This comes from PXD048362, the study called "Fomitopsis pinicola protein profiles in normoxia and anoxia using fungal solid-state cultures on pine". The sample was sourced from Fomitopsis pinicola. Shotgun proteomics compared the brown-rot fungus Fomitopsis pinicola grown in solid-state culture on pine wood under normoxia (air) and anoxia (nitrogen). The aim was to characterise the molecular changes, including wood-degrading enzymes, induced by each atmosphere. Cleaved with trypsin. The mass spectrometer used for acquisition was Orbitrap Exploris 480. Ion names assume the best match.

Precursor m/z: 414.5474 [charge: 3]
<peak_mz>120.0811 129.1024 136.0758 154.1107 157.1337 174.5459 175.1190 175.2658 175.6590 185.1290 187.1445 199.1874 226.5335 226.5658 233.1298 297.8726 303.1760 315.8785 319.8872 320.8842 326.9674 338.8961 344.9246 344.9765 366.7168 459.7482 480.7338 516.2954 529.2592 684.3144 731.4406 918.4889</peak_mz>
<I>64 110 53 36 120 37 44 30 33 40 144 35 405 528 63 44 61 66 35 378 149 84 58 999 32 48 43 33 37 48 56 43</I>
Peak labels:
136.0758 → imm Y
157.1337 → a2
175.1190 → y1
185.1290 → b2
303.1760 → y2
480.7338 → y7^2+
529.2592 → y8^2+
684.3144 → y5
Top hit: LAPYLEHDQR, probability 0.90
Mods: none | Matched intensity: 11% | Backbone bonds with an ion: 5 of 9 | Observed mass: 1240.620 Da | Order not fixed by the main ion series: L1-A2, Y4-L5, E6-D8